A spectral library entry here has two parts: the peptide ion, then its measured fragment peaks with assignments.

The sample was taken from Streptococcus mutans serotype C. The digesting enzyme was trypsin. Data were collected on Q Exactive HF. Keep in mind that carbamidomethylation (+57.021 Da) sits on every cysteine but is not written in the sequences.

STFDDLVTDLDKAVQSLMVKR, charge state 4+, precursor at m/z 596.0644
> 1031.591, 380 "y9"
> 960.556, 143 "y8"
> 861.492, 346 "y7"
> 851.976, 154 "y15^2+"
> 802.445, 427 "y14^2+"
> 733.430, 311 "y6"
> 716.414, 106 "y6-NH3"
> 580.345, 94 "y10^2+"
> 533.323, 163 "y4"
> 378.129, 458 "internal FDD"
> 344.145, 117 "internal DDL"
> 303.672, 1000
> 229.117, 95 "internal DL"
> 201.124, 175 "internal VT"
> 189.087, 172 "b2"
> 175.118, 107 "y1"
Assignment confidence: 0.99

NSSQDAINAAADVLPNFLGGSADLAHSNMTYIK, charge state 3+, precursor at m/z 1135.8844
> 2149.075, 113 "y20"
> 2035.955, 1000
> 2018.976, 174 "y19-NH3"
> 1824.901, 101 "y17"
> 1677.824, 302 "y16"
> 1564.741, 735 "y15"
> 1507.720, 192 "y14"
> 1450.695, 109 "y13"
> 1363.662, 135 "y12"
> 1346.164, 107
> 1292.626, 159 "y11"
> 1253.623, 98
> 1180.576, 104
> 1177.602, 254 "y10"
> 1075.039, 178 "y20^2+"
> 1064.517, 219 "y9"
> 1018.497, 611 "y19^2+"
> 993.480, 301 "y8"
> 901.398, 148 "b9"
> 884.373, 105 "b9-NH3"
> 859.391, 115
> 856.420, 263 "y7"
> 716.318, 129 "b7"
> 699.292, 118 "b7-NH3"
> 655.342, 174 "y5"
> 638.314, 107 "y5-NH3"
> 603.234, 203 "b6"
> 586.210, 180 "b6-NH3"
> 585.224, 163 "b6-H2O"
> 542.255, 183
> 532.198, 130 "b5"
> 525.229, 113
> 472.255, 133 "internal LPNF"
> 443.187, 147
> 423.259, 104 "y3"
> 359.170, 331 "internal PNF"
> 357.176, 128 "internal AADV"
> 331.124, 154 "internal SQD"
> 315.129, 101 "internal QDA"
> 286.139, 139 "internal ADV"
Assignment confidence: 0.99

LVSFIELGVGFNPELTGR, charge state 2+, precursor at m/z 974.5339
> 1501.795, 203 "y14"
> 1389.701, 120
> 1388.718, 520 "y13"
> 1259.674, 401 "y12"
> 1146.587, 1000 "y11"
> 1089.560, 244 "y10"
> 990.496, 700 "y9"
> 951.476, 72
> 933.468, 108 "y8"
> 786.414, 80 "y7"
> 672.370, 208 "y6"
> 590.318, 73
> 477.238, 74
> 459.224, 80
> 429.246, 71 "b4-H2O"
> 416.369, 68
> 410.242, 80
> 348.191, 90 "internal SFI"
> 303.682, 776
> 303.640, 125
> 282.180, 96 "b3-H2O"
> 235.108, 66 "internal SF"
> 213.160, 111 "b2"
> 201.124, 133
> 185.165, 201 "a2"
> 175.119, 125 "y1"
> 173.129, 100
Assignment confidence: 0.99

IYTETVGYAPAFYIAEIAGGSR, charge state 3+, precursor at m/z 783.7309
> 1351.698, 185 "y13"
> 1313.635, 73 "b12"
> 1254.642, 76 "y12"
> 1227.603, 78
> 1183.609, 166 "y11"
> 1166.584, 87
> 1036.541, 331 "y10"
> 999.477, 131
> 998.486, 113 "b9"
> 980.469, 151 "b9-H2O"
> 909.438, 74 "b8-H2O"
> 903.448, 144
> 886.396, 102
> 873.477, 500 "y9"
> 868.384, 66
> 774.408, 331
> 760.393, 1000 "y8"
> 703.373, 189
> 689.356, 594 "y7"
> 671.348, 74 "y7-H2O"
> 663.346, 65 "internal PAFYIA"
> 622.285, 65
> 616.344, 83
> 592.312, 75 "y11^2+"
> 560.314, 392 "y6"
> 501.314, 134
> 479.229, 99 "internal PAFY"
> 451.232, 70
> 447.230, 500 "y5"
> 376.193, 524 "y4"
> 359.166, 69 "y4-NH3"
> 319.173, 77 "y3"
> 316.164, 149 "internal PAF"
> 314.171, 66 "internal IAE"
> 303.673, 121
> 277.153, 131 "b2"
> 249.159, 203 "a2"
> 229.155, 64
> 175.119, 167 "y1"
> 169.097, 142 "internal AP"
Assignment confidence: 0.99